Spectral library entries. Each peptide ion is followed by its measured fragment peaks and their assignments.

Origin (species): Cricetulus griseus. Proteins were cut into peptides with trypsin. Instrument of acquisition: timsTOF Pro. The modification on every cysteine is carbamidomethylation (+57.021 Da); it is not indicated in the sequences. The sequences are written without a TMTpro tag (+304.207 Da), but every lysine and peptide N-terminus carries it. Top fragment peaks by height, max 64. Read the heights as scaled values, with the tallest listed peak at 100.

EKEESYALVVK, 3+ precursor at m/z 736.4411
110.072 1.2
120.068 1.2
136.076 3.7 [imm. Y]
147.110 2.2
150.097 1.2
171.135 1.2
174.148 1.7
179.170 1.1
185.124 1.3
229.119 1.1
230.175 2.0
237.106 1.8
251.248 66.8
255.250 83.0
257.256 90.1
261.270 93.8
265.282 100.0
281.198 1.5
297.202 2.1
313.254 1.7
317.230 2.8
323.256 1.3
345.288 2.2
429.234 1.1
451.322 7.2 [y1]
520.323 1.3
550.387 5.8 [y2]
645.345 1.1
649.458 6.3 [y3]
689.407 1.2
722.887 2.2
762.536 5.3 [y4]
779.438 1.5
833.575 1.1 [y5]
867.506 1.2
952.554 1.5
996.566 1.9
1016.088 1.1
1025.599 3.6
1027.106 2.5
1027.607 4.4
1096.625 1.9
1124.646 6.1 [b4]
1211.672 8.3 [b5]
1310.745 1.7
1314.787 2.5
1346.758 4.0
1356.725 1.2 [b6-H2O]
1374.737 12.8 [b6]
1418.772 2.5
1445.770 17.9 [b7]
1530.865 3.5 [a8]
1558.858 18.5 [b8]
1657.919 13.2 [b9]
1662.886 1.4
1756.992 5.9 [b10]
1978.157 2.4
2034.146 1.4
2046.173 12.6
2048.184 15.4
2051.190 24.3
2078.179 1.3
2206.307 70.5
2210.363 2.6
Conf.: firm

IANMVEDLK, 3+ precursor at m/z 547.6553
120.082 15.0
136.072 6.8
173.148 6.1
175.108 4.4
183.139 3.5
199.080 4.2
201.119 2.0
207.098 3.1
218.101 1.5
219.136 3.2
229.117 5.2
230.166 1.9
232.176 1.5
253.243 72.6
255.250 88.0
259.263 100.0
261.270 85.1
265.284 95.5
305.215 5.6 [tag ion]
309.176 3.7
311.158 3.9
315.201 6.1
333.156 3.3
342.220 1.9
348.226 1.9
357.330 2.4
359.221 1.5
361.125 3.7
371.186 3.6
376.251 2.5
390.303 3.5 [a1]
393.278 3.0
407.144 2.3
414.279 3.3
418.297 12.9 [b1]
433.177 1.8
451.318 15.8 [y1]
452.269 4.6
461.336 1.5 [a2]
465.367 1.7
489.333 19.5 [b2]
523.321 5.6
558.356 3.4
564.406 3.1 [y2]
575.384 9.0 [a3]
603.376 73.7 [b3]
622.377 3.4
624.340 1.9
626.378 3.0
629.389 3.4
654.355 8.7
679.426 7.1 [y3]
706.418 7.4 [a4]
734.416 15.9 [b4]
763.394 1.7
774.532 1.8
783.403 4.4
790.464 2.0 [y4-H2O]
808.469 9.7 [y4]
835.440 1.8
854.437 3.0
975.654 2.3
1610.073 2.3
2030.474 2.2
Conf.: firm